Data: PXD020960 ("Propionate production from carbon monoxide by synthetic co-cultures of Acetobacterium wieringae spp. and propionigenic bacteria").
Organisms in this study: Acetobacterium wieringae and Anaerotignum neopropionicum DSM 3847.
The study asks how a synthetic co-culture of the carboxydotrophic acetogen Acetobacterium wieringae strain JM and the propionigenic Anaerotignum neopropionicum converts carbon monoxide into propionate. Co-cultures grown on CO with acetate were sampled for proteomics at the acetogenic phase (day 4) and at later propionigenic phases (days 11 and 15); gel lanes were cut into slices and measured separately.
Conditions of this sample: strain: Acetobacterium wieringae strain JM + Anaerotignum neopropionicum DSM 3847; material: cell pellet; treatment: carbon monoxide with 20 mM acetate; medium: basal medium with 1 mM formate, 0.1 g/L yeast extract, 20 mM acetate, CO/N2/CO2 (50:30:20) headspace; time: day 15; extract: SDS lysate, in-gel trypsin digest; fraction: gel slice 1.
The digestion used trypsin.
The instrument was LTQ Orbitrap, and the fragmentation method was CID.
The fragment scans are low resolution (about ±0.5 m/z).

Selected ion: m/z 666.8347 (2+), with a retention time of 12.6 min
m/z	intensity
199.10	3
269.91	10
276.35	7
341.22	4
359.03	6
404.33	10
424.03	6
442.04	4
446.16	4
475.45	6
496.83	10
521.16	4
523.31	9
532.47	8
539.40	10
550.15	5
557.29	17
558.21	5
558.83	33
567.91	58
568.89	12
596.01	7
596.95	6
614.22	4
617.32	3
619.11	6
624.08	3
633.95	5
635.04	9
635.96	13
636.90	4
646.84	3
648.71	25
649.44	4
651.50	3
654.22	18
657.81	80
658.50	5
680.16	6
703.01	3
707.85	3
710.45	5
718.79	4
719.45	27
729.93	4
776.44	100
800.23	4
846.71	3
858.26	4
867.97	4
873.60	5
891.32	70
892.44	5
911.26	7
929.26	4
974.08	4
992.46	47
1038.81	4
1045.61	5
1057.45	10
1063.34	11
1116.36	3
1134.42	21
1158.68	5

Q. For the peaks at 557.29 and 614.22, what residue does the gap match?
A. Gap of 56.93 observed, consistent with residue mass 57.02 for glycine (G).

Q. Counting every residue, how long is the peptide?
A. The peptide has 13 residues.

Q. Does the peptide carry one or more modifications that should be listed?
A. Reportable modification: yes; oxidation on M9.

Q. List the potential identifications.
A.
* VVAATDGPM[Oxidation]AQTR (confidence 0.99)

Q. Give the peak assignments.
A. 276.35 y2 | 404.33 y3 | 475.45 y4 | 719.45 y6 | 776.44 y7 | 891.32 y8 | 446.16 y8++ | 992.46 y9 | 496.83 y9++ | 1063.34 y10 | 1134.42 y11 | 567.91 y11++ | 617.32 y12++ | 199.10 b2 | 269.91 b3 | 341.22 b4 | 557.29 b6 | 614.22 b7 | 858.26 b9 | 1057.45 b11 | 1158.68 b12 | 1045.61 y10-H2O | 523.31 y10-H2O++ | 558.83 y11-H2O++ | 539.40 b6-H2O | 657.81 precursor-H2O++ | 558.21 b6 isotope | 892.44 y8 isotope

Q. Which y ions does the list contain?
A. y2, y3, y4, y6, y7, y8, y9, y10, y11 and y12.